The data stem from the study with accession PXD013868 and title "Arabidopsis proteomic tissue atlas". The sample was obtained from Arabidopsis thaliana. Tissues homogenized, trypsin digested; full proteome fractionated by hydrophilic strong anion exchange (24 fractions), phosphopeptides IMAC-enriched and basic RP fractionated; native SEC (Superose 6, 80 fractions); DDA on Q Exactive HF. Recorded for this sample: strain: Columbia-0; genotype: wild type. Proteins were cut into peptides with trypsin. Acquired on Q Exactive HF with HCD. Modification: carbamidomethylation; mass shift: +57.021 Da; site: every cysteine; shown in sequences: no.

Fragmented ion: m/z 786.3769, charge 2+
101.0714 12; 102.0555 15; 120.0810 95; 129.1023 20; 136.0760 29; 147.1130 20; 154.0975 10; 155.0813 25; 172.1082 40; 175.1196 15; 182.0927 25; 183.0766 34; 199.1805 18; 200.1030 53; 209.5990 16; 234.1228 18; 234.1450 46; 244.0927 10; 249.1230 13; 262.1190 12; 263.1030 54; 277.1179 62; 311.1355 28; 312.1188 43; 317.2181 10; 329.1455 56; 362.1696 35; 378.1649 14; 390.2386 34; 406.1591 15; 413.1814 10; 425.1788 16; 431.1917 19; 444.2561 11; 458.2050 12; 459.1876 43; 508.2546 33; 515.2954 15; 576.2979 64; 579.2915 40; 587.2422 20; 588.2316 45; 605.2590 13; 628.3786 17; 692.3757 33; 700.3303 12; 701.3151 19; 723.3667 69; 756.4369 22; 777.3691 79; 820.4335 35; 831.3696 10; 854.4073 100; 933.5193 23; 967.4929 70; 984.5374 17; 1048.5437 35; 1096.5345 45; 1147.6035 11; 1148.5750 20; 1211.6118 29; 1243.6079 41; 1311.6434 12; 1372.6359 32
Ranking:
1. QAEFEIMFGEGVSK	99%
Modified residues: none
Chemical formula: C70H106N16O23S
Precursor mass error: +3.5 ppm
Assignments: 101.07: a1, 102.06: immonium E, 120.08: immonium F, 129.10: y1-H2O, 147.11: y1, 172.11: a2, 182.09: b2-H2O, 183.08: b2-NH3, 200.10: b2, 234.15: y2, 244.09: internal-GEG, 249.12: internal-EF-CO, 277.12: internal-EF, 311.14: b3-H2O, 312.12: b3-NH3, 329.15: b3, 390.24: y4, 406.16: internal-EFE, 458.21: b4-H2O, 459.19: b4-NH3, 576.30: y6, 587.24: b5-H2O, 588.23: b5-NH3, 605.26: b5, 700.33: b6-H2O, 701.32: b6-NH3, 723.37: y7, 777.37: precursor-H2O²⁺, 831.37: b7-H2O, 854.41: y8, 967.49: y9, 1096.53: y10, 1243.61: y11, 1372.64: y12